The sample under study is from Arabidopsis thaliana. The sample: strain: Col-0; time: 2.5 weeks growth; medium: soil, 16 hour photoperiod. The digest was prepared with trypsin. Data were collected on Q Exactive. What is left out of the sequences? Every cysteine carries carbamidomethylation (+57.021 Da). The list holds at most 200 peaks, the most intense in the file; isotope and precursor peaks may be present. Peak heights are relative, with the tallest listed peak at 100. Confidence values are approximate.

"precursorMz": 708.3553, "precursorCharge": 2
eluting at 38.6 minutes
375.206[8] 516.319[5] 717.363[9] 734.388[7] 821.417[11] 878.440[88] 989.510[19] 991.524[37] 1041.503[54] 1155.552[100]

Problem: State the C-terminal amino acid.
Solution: Arginine, i.e. R.

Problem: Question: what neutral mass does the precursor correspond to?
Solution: 1414.696 Da, which is the difference m/z − 1.00728 multiplied by 2.

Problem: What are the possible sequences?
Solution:
* LFNYGSW[Dioxidation]EVLR | fairly high

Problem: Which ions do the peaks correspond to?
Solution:
375.206 b3
516.319 y4
717.363 y5-NH3
734.388 y5
821.417 y6
878.440 y7
1041.503 y8
1155.552 y9

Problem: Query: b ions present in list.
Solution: b3.

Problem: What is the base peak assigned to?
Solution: m/z 1155.552 represents y9, namely the last 9 residues (NYGSWEVLR), charge 1+.